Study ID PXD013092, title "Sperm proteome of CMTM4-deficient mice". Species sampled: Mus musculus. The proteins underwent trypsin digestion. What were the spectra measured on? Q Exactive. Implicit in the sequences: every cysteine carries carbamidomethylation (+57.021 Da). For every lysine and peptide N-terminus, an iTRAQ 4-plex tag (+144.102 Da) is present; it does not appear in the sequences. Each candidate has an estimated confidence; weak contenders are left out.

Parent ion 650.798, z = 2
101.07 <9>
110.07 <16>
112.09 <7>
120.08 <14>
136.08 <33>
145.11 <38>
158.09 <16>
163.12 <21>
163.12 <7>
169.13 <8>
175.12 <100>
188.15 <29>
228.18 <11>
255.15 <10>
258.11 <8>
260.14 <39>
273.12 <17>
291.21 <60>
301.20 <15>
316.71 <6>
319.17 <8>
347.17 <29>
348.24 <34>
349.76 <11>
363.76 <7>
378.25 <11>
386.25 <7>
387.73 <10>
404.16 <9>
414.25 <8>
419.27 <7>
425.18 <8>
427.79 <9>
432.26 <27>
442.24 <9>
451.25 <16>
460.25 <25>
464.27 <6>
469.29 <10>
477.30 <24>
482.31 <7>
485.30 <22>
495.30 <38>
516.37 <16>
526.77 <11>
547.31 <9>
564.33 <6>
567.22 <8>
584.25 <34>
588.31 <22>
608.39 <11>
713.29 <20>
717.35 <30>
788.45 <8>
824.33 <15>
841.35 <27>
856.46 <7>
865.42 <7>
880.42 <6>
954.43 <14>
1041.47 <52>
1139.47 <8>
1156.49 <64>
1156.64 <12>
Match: DSLQEYMDR [firm]
Calculated monoisotopic mass: 1299.5887 Da | Share of listed intensity explained: 50% | Backbone bonds with an ion: 7 of 8 | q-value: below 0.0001 | From protein: Thioredoxin domain-containing protein 3 (Nme8, Q715T0) | Organism: Mus musculus | Precursor neutral mass: 1299.581 Da | Order taken from the database: M7-D8
Fragment assignments: 175.12: y1, 584.25: y4, 713.29: y5, 841.35: y6, 954.43: y7, 1041.47: y8, 260.14: b1, 347.17: b2, 460.25: b3, 588.31: b4, 717.35: b5, 880.42: b6, 158.09: y1-17, 273.12: y2-17, 404.16: y3-17, 567.22: y4-17, 824.33: y6-17, 442.24: b3-18, 319.17: a2, 432.26: a3, 258.11: int. QE, 101.07: Q immonium, 112.09: R-17 immonium, 136.08: Y immonium, 145.11: cleaved tag